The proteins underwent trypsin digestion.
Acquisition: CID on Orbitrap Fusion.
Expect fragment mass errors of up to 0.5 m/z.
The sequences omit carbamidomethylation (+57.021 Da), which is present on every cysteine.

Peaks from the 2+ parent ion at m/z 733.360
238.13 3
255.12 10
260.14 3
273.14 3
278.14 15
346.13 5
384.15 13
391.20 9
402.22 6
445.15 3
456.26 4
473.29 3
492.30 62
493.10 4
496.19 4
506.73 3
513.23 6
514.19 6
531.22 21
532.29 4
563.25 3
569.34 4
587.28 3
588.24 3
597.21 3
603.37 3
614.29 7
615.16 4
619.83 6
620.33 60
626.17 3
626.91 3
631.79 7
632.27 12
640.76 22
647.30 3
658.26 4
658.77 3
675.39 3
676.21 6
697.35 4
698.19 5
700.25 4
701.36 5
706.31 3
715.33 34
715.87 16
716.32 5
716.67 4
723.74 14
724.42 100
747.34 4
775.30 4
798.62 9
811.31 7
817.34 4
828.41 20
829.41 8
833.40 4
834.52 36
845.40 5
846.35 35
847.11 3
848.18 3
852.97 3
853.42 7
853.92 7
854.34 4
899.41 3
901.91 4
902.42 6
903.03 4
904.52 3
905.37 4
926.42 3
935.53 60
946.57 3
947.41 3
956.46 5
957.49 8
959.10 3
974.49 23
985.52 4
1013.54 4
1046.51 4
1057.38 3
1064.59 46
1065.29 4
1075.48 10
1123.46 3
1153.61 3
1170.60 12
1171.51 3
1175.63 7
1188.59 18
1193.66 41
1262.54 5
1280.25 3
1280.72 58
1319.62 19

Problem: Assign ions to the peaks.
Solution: 278.14 [y2 +MK] | 391.20 [y3 +L] | 492.30 [y4 +T] | 620.33 [y5 +Q] | 834.52 [y7 +TL] | 935.53 [y8 +T] | 1064.59 [y9 +E] | 1193.66 [y10 +E] | 1280.72 [y11 +S] | 640.76 [y11^2+] | 273.14 [b3 +NAS] | 402.22 [b4 +E] | 531.22 [b5 +E] | 632.27 [b6 +T] | 846.35 [b8 +TL] | 974.49 [b9 +Q] | 1075.48 [b10 +T] | 1188.59 [b11 +L] | 1319.62 [b12 +M] | 260.14 [y2-H2O] | 603.37 [y5-NH3] | 1046.51 [y9-H2O] | 1175.63 [y10-H2O] | 255.12 [b3-H2O] | 384.15 [b4-H2O] | 513.23 [b5-H2O] | 614.29 [b6-H2O] | 715.33 [b7-H2O] | 828.41 [b8-H2O] | 956.46 [b9-H2O] | 957.49 [b9-NH3] | 1170.60 [b11-H2O] | 724.42 [precursor-H2O^2+] | 532.29 [b5 iso1]

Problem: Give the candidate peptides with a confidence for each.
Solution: NASEETTLQTLMK
Chance of being right: 99%

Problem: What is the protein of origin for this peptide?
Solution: Major facilitator superfamily (MFS) profile domain-containing protein (AB1Y20_015882, A0AB34K1R0), residues 218 to 230.

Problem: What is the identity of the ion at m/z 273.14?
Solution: m/z 273.14 is assigned as b3, that is, the first 3 residues (NAS), charge 1+.